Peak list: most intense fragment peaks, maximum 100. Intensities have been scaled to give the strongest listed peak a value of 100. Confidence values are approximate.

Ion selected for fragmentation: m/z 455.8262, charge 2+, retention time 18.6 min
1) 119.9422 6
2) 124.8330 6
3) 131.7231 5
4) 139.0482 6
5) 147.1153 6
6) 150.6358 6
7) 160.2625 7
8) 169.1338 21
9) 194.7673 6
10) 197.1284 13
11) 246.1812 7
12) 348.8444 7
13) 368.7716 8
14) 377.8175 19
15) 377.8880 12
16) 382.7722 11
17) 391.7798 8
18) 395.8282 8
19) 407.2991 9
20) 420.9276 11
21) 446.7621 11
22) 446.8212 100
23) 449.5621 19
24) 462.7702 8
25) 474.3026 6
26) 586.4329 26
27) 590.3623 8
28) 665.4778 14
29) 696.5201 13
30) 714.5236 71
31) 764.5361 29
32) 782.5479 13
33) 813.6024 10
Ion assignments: y1 = 147.1153 | y2 = 246.1812 | y5 = 586.4329 | y6 = 714.5236 | y7 = 813.6024 | y7++ = 407.2991 | b2 = 197.1284 | b6 = 665.4778 | b7 = 764.5361 | b7++ = 382.7722 | a2 = 169.1338 | prec-H2O++ = 446.8212
Match: PVKKLVVK 0.95
Chemical formula: C44H83N11O9
Error: +0.4 ppm
Bonds covered: 5 of 7
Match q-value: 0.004
Protein's organism: Homo sapiens
Measured neutral mass: 909.638 Da

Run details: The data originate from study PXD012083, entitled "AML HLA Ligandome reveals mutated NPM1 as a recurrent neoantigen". The sample analysed here came from Homo sapiens. Sample conditions: material: peripheral blood mononuclear cells; clinical group: acute myeloid leukemia; extract: HLA-bound peptides (immunoprecipitation). Digestion protocol: none (no protease). Frag. method: CID.